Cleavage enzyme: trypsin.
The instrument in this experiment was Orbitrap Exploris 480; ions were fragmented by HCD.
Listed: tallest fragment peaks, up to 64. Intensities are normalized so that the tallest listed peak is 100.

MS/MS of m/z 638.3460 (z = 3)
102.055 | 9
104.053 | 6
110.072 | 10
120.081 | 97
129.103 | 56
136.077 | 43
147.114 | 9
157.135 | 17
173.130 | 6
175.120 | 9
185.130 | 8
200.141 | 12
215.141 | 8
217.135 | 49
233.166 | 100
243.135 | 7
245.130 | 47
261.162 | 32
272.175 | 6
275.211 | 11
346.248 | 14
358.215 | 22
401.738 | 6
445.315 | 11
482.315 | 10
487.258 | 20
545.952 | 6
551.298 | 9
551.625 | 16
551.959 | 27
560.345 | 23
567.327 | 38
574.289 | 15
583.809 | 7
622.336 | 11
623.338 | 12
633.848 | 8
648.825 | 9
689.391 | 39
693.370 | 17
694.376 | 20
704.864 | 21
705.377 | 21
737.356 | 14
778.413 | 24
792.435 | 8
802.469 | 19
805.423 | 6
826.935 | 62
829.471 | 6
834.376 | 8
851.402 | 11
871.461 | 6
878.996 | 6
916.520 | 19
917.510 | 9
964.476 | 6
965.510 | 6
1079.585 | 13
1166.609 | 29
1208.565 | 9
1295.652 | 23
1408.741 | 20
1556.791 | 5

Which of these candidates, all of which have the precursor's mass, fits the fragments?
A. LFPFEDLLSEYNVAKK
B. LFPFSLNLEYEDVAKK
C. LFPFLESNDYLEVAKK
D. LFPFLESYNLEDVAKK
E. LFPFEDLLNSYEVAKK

Selected: D, LFPFLESYNLEDVAKK.

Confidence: 0.99
Matched peaks:
m/z 233.166: a2
m/z 120.081: imm(F)
m/z 826.935: y14²⁺
m/z 129.103: y1-H2O
m/z 217.135: internal FP-CO
m/z 245.130: internal FP
m/z 136.077: imm(Y)
m/z 689.391: y6
m/z 261.162: b2
m/z 1166.609: y10
m/z 551.959: y14³⁺+i
m/z 778.413: y13²⁺
m/z 560.345: y5
m/z 1295.652: y11
m/z 358.215: b3
m/z 704.864: y12²⁺
m/z 1408.741: y12
m/z 487.258: internal PFLE
m/z 802.469: y7
m/z 916.520: y8
m/z 551.625: y14³⁺
m/z 574.289: internal PFLES
m/z 346.248: y3
m/z 737.356: internal PFLESY
m/z 1079.585: y9
m/z 200.141: internal AK
m/z 445.315: y4
m/z 275.211: y2
m/z 102.055: imm(E)
m/z 147.114: y1
m/z 215.141: internal LE-CO
m/z 243.135: internal LE
m/z 583.809: y10²⁺
m/z 401.738: y7²⁺